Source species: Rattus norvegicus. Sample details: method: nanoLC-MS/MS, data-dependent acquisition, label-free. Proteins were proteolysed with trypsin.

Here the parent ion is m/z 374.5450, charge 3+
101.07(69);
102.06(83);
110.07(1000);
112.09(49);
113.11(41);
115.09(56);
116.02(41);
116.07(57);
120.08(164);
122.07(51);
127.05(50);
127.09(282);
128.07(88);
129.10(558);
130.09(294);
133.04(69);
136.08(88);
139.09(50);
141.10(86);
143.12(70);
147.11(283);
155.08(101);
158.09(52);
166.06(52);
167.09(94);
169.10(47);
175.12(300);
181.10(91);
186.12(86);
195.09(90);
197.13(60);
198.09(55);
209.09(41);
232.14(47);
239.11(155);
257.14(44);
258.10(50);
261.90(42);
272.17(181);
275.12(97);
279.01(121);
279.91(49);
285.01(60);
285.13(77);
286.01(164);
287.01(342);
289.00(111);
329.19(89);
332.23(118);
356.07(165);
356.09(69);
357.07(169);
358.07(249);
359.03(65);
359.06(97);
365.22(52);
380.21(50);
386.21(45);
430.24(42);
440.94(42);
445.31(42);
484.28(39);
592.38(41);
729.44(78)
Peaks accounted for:
147.11,y1
332.23,y2
445.31,y3
592.38,y4
729.44,y5
365.22,y5++
484.28,y7++
155.08,b2
129.10,y1-H2O
130.09,y1-NH3
127.09,a2
110.07,immonium H
120.08,immonium F
Peptide call: GPTHHFIK(cam)K (high, 90%)
Mods: carbamidomethylation on K8 | Formula: C52H80N16O12 | Calculated monoisotopic mass: 1120.6142 Da | Cleavages seen: 6 of 8 | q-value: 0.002